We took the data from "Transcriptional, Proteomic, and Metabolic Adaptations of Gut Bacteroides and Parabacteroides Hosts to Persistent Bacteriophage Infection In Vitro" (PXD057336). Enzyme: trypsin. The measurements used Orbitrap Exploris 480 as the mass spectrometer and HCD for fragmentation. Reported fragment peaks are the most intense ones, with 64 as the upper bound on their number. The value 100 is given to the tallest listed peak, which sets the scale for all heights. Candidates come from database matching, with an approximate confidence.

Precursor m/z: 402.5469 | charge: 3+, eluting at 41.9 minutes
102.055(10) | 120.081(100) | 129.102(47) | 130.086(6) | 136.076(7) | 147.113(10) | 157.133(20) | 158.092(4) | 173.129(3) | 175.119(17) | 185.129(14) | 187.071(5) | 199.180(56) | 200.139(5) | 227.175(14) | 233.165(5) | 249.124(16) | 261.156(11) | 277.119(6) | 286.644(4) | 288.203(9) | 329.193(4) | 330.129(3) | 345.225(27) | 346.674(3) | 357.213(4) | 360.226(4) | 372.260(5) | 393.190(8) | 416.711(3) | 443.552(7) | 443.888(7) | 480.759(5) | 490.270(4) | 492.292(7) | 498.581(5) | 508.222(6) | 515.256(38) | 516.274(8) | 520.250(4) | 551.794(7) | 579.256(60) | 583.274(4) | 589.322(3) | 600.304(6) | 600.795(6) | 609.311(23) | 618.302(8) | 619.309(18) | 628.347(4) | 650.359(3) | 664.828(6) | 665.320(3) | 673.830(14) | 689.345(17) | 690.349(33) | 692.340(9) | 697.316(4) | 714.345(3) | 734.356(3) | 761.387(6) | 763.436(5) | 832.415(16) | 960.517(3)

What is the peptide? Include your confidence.
1. KVEENNFGIR: very high

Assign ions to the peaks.
y1 = 175.119 | y2 = 288.203 | y3 = 345.225 | y4 = 492.292 | b3 = 357.213 | b5 = 600.304 | b6 = 714.345 | y1-17 = 158.092 | b5-17 = 583.274 | b6-17 = 697.316 | immonium E = 102.055 | immonium F = 120.081